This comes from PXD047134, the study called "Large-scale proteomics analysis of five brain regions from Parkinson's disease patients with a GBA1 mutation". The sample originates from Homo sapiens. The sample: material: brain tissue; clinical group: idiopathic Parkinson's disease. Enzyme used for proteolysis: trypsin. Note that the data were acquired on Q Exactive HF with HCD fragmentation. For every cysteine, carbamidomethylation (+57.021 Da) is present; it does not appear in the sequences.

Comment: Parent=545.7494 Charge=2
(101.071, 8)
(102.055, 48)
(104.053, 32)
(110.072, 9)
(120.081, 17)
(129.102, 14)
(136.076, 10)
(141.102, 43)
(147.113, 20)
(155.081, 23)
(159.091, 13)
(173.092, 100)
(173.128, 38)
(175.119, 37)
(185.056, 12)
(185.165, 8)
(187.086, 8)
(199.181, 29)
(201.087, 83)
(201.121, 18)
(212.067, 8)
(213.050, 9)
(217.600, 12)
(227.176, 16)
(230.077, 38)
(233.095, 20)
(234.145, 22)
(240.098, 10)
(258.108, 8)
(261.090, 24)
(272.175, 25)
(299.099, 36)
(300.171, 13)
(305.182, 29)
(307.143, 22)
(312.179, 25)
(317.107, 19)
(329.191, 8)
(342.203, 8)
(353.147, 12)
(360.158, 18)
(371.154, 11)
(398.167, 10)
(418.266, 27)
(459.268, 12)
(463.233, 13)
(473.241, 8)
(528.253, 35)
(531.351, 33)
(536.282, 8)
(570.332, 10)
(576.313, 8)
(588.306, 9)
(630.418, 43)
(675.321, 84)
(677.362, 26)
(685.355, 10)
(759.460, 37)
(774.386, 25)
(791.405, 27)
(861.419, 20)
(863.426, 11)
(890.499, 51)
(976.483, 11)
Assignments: 175.119 y1 +R; 312.179 y2 +H; 528.253 y4 +SE; 675.321 y5 +F; 774.386 y6 +V; 861.419 y7 +S; 230.077 b2 +DN; 317.107 b3 +S; 212.067 b2-H2O; 213.050 b2-NH3; 299.099 b3-H2O; 398.167 b4-H2O; 102.055 immonium E; 110.072 immonium H; 120.081 immonium F
Call: DNSVFSEHR - 99%
Modifications: none | Molecular formula: C45H67N15O17 | Monoisotopic mass: 1089.4839 Da | Matched intensity: 28% | Backbone bonds with an ion: 6 of 8 | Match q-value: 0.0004 | Neutral mass: 1089.484 Da